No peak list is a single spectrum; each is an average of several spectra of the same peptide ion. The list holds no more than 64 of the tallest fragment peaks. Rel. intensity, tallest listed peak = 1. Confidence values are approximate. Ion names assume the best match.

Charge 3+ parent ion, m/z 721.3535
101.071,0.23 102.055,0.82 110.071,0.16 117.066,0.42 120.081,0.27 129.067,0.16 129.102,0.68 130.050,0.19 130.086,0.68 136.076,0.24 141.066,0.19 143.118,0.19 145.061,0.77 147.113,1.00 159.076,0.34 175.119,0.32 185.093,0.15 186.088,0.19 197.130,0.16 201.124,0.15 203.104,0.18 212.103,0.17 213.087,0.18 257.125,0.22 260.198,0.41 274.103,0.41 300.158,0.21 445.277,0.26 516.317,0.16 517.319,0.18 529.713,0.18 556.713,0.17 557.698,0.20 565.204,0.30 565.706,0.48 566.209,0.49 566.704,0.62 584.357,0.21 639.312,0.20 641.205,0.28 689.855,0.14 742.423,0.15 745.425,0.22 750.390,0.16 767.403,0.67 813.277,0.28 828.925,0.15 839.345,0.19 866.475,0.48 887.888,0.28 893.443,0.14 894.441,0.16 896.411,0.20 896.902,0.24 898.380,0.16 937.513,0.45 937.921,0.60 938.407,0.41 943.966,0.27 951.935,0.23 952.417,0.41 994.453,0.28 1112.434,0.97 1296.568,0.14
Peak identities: 101.071 Q immonium, 102.055 E immonium, 117.066 a2, 129.102 y1-H2O, 130.086 y1-NH3, 145.061 b2, 147.113 y1, 257.125 int(AGQ), 260.198 y2, 274.103 b3, 445.277 y4, 516.317 y5, 745.425 y8
Likeliest peptide: SGETEDATIAD[Carboxy]LAVGTAAGQIK
Estimated probability: 90%
Chemical formula: C89H148N24O38
Calculated mass: 2161.0386 Da
From protein: Enolase (eno, P0A6P9)
Position in protein: 372-393

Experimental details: The sample is from Escherichia coli. MS2 fragmentation method: HCD.